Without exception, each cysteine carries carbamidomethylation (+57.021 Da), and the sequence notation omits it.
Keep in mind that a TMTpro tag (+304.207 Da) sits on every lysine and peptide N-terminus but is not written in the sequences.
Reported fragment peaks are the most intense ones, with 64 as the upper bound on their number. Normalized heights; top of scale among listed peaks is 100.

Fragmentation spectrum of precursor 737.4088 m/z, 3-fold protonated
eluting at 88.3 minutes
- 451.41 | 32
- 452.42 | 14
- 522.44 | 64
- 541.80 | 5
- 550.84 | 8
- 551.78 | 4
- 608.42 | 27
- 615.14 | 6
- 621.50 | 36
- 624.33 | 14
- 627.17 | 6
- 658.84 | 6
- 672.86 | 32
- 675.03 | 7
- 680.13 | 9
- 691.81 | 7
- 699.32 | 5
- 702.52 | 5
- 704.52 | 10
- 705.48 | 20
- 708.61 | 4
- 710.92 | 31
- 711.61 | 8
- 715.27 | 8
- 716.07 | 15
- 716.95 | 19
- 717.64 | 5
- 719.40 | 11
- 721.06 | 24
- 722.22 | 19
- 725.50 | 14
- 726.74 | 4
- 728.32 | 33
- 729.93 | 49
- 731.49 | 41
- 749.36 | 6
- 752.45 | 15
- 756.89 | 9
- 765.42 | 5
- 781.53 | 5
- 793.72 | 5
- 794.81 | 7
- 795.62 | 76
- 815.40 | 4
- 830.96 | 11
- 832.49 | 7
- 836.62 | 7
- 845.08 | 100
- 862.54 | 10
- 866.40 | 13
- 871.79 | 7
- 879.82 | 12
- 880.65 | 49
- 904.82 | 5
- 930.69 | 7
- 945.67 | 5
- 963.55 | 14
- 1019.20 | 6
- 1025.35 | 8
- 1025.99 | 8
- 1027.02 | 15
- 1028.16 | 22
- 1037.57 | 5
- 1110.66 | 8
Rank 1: FPSLLTHN(+0.98)ENMVAK, probability 98%
Formula: C87[13C]14H162N20[15N]4O28S
Monoisotopic mass: 2209.2062 Da
Explained intensity: 51%
From protein: Large ribosomal subunit protein uL1 (RPL10A, P62906)
Location: 134-147
Residues whose order the peaks leave open: F1-L5, N8-E9
Peak assignments:
- 451.41 | 32 [y_1+]
- 452.42 | 14 [unassigned]
- 522.44 | 64 [y_2+]
- 541.80 | 5 [unassigned]
- 550.84 | 8 [b_7++]
- 551.78 | 4 [unassigned]
- 608.42 | 27 [b_8++ or a_3+]
- 615.14 | 6 [unassigned]
- 621.50 | 36 [y_3+]
- 624.33 | 14 [y_8++]
- 627.17 | 6 [unassigned]
- 658.84 | 6 [unassigned]
- 672.86 | 32 [b_9++]
- 675.03 | 7 [y_9++]
- 680.13 | 9 [unassigned]
- 691.81 | 7 [unassigned]
- 699.32 | 5 [unassigned]
- 702.52 | 5 [unassigned]
- 704.52 | 10 [unassigned]
- 705.48 | 20 [unassigned]
- 708.61 | 4 [unassigned]
- 710.92 | 31 [unassigned]
- 711.61 | 8 [unassigned]
- 715.27 | 8 [unassigned]
- 716.07 | 15 [unassigned]
- 716.95 | 19 [unassigned]
- 717.64 | 5 [unassigned]
- 719.40 | 11 [unassigned]
- 721.06 | 24 [b_10-H2O++]
- 722.22 | 19 [unassigned]
- 725.50 | 14 [unassigned]
- 726.74 | 4 [unassigned]
- 728.32 | 33 [unassigned]
- 729.93 | 49 [b_10++]
- 731.49 | 41 [unassigned]
- 749.36 | 6 [unassigned]
- 752.45 | 15 [y_4+]
- 756.89 | 9 [unassigned]
- 765.42 | 5 [unassigned]
- 781.53 | 5 [unassigned]
- 793.72 | 5 [unassigned]
- 794.81 | 7 [unassigned]
- 795.62 | 76 [b_11++]
- 815.40 | 4 [unassigned]
- 830.96 | 11 [unassigned]
- 832.49 | 7 [unassigned]
- 836.62 | 7 [unassigned]
- 845.08 | 100 [b_12++]
- 862.54 | 10 [b_5+]
- 866.40 | 13 [y_5+]
- 871.79 | 7 [unassigned]
- 879.82 | 12 [unassigned]
- 880.65 | 49 [unassigned]
- 904.82 | 5 [unassigned]
- 930.69 | 7 [unassigned]
- 945.67 | 5 [b_6-H2O+]
- 963.55 | 14 [b_6+]
- 1019.20 | 6 [unassigned]
- 1025.35 | 8 [unassigned]
- 1025.99 | 8 [unassigned]
- 1027.02 | 15 [unassigned]
- 1028.16 | 22 [unassigned]
- 1037.57 | 5 [unassigned]
- 1110.66 | 8 [y_7+]

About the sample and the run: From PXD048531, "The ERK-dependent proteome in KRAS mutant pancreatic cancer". The sample comes from Homo sapiens. Urea lysis, reduction/alkylation, LysC/trypsin digestion, TMTpro 16-plex labelling, high-pH RP fractionation (24 proteome fractions; Fe-NTA then TiO2 phosphoenrichment), nanoLC C18 120 min on Orbitrap Fusion Lumos, SPS-MS3 for proteome, HCD MS2 for phosphoproteome. Experimental condition: material: cultured cells; health: pancreatic ductal adenocarcinoma (KRAS mutant); extract: total peptides (global proteome); multiplexed conditions: SCH772984 1 uM vs vehicle (DMSO), 1 h and 24 h; fraction: 15. Enzyme used for proteolysis: trypsin. Which instrument and fragmentation? Orbitrap Fusion Lumos and CID. MS2 resolution: low (0.5 m/z tolerance).